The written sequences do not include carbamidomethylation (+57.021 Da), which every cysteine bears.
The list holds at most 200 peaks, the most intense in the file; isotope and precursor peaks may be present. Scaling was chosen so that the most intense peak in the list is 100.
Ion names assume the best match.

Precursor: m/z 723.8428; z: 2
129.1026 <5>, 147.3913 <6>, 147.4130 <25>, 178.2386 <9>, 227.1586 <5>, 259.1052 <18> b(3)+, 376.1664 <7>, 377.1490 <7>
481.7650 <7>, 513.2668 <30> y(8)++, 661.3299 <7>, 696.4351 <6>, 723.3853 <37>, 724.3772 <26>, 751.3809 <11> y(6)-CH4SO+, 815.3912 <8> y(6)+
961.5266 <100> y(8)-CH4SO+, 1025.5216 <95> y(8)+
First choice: GSNYPIM[+15.9949]NLHER [good, 90%]
Modified residues: oxidation on M7; Molecular formula: C61H95N19O20S; Monoisotopic mass: 1445.6721 Da; Mass error: -0.8 ppm; Share of listed intensity explained: 64%; Bond coverage: 3 of 11; Neutral mass: 1445.671 Da; Order taken from the database: G1-N3, P5-I6, M7-R12

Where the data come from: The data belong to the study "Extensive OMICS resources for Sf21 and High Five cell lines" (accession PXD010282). The study covers Spodoptera frugiperda and Trichoplusia ni. Experimental condition: strain: High Five; material: cells; extract: tryptic peptides, high pH reversed-phase prefractionated; method: MaxQuant Andromeda peak list, HCD FTMS. Proteolysis: trypsin. Peaks come from MaxQuant's processed lists, in which most multiply charged fragments are given as 1+.